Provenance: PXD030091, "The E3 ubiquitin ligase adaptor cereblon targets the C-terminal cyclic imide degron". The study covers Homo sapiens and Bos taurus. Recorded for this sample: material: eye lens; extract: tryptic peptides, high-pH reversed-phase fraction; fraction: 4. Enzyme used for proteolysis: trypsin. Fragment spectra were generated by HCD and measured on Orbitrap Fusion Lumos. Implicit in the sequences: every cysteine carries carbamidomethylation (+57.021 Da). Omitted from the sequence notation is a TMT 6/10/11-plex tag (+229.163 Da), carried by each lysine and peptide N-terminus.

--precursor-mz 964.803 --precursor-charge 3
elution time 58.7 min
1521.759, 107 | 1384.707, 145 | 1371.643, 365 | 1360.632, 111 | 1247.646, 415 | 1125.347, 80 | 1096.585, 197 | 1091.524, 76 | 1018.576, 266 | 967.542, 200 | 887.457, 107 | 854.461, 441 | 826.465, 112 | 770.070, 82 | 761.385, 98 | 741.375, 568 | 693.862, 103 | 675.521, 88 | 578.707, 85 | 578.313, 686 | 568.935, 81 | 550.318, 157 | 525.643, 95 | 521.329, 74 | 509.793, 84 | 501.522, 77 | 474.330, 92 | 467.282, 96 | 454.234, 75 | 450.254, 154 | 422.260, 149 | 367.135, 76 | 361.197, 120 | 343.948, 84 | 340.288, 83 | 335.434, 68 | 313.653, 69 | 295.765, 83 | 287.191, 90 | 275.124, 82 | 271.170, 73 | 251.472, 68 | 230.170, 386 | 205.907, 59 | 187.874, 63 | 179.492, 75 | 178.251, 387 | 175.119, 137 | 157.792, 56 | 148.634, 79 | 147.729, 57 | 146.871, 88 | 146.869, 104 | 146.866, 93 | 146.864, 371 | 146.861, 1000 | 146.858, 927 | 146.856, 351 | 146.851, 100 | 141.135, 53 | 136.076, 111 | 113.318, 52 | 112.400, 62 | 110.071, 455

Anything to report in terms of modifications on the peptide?
No modification to report.

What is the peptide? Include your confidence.
GYQYILECDHHGGDYKHWR (0.99)

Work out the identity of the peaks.
- 110.071: immonium H
- 136.076: immonium Y
- 175.119: y1
- 230.170: tag ion
- 275.124: int(HH)
- 287.191: b1
- 361.197: y2
- 367.135: int(HGGD)
- 422.260: a2
- 450.254: b2
- 509.793: y5^2+
- 521.329: int(YK)
- 550.318: a3
- 578.313: b3
- 741.375: b4
- 761.385: y10^2+
- 826.465: a5
- 854.461: b5
- 967.542: b6
- 1018.576: y5
- 1096.585: b7
- 1247.646: y8
- 1371.643: b9
- 1384.707: y9
- 1521.759: y10

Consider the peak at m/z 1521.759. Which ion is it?
The peak at m/z 1521.759 is assigned to y10, which represents the last 10 residues (HHGGDYKHWR), charge 1+.